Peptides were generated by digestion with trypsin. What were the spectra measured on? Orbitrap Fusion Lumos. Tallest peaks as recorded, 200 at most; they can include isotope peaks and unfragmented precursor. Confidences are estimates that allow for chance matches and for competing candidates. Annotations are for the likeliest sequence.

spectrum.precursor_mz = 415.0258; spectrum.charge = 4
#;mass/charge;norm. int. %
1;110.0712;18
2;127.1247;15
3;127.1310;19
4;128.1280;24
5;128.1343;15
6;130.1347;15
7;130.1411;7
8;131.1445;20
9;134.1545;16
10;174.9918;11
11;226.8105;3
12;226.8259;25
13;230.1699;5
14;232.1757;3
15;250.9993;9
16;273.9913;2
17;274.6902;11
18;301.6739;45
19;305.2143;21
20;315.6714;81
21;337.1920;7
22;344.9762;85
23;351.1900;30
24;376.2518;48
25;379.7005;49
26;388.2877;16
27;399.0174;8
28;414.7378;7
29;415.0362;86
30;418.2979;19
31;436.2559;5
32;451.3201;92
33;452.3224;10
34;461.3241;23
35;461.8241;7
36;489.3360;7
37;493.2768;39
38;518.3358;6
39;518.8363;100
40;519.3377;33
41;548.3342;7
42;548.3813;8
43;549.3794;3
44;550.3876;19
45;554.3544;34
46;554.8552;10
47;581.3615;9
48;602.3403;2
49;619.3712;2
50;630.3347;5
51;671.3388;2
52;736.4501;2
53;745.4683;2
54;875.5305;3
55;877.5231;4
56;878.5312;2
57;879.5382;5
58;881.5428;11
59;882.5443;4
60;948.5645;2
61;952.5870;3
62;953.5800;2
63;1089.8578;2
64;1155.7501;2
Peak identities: 127.1247 reporter; 127.1310 reporter; 128.1280 reporter; 128.1343 reporter; 130.1347 reporter; 130.1411 reporter; 131.1445 reporter; 134.1545 reporter; 305.2143 intact tag; 376.2518 b1; 451.3201 y1; 452.3224 y1 M+1; 461.3241 b3++; 461.8241 b3++ M+1; 489.3360 b2; 518.8363 b4++; 519.3377 b4++ M+1; 550.3876 y2; 554.3544 b5++; 554.8552 b5++ M+1; 619.3712 int(K(tmtpro)DA); 736.4501 y4
Peptide: (tmtpro)-ALK(tmtpro)DAVK(tmtpro)
Estimated probability: 0.90
Other contenders: (tmtpro)-ALK(tmtpro)GEVK(tmtpro), 0.10
Monoisotopic mass: 1656.0756 Da
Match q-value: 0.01
Observed mass: 1656.074 Da